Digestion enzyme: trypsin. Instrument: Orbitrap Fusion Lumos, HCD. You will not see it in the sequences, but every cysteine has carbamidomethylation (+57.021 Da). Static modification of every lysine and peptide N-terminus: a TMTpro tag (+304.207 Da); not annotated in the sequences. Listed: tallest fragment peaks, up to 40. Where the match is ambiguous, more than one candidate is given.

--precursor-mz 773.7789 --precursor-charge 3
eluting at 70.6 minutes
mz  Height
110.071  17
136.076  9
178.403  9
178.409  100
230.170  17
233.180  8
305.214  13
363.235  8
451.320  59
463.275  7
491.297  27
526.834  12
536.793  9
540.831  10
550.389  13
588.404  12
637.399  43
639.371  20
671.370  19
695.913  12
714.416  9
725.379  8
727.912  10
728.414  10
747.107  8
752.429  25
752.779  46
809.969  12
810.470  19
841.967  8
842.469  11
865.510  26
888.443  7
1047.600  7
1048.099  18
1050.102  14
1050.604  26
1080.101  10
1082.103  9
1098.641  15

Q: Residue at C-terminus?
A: K (lysine).

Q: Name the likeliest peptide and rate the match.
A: KEDVM(ox)NILDWK - firm

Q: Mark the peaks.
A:
305.214 → tag ion
451.320 → y1
491.297 → b3²⁺
540.831 → b4²⁺
637.399 → y2
671.370 → b6²⁺
727.912 → b7²⁺
728.414 → b7²⁺ iso1
752.429 → y3
841.967 → b9²⁺
842.469 → b9²⁺ iso1
865.510 → y4